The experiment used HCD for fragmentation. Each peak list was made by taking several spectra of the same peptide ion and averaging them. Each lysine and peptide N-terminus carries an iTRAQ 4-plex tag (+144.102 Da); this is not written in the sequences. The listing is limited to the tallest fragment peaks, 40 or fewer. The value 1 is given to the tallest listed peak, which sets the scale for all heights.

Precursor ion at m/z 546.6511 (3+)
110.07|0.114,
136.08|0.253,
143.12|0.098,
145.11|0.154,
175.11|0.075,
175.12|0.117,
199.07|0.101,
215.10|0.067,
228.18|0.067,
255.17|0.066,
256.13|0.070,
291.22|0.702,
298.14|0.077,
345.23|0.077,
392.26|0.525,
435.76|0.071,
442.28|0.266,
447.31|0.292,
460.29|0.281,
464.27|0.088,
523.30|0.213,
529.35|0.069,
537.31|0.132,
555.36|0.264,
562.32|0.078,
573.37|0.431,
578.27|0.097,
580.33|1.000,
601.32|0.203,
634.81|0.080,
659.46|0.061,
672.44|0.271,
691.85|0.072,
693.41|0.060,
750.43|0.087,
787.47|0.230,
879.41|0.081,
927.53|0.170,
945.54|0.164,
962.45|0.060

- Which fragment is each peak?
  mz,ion
145.11,tag ion
215.10,int VD
291.22,y1
392.26,y2
442.28,b3-18
460.29,b3
523.30,y3
555.36,b4-18
562.32,y4-18
573.37,b4
580.33,y4
672.44,b5
693.41,y5
750.43,y6
787.47,b6
927.53,b8-18
945.54,b8

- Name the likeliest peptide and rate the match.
  - TLTLVDTGIGMTK: near certain, 99%

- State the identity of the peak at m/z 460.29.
  m/z 460.29 corresponds to b3, i.e. the first 3 residues (TLT), charge 1+.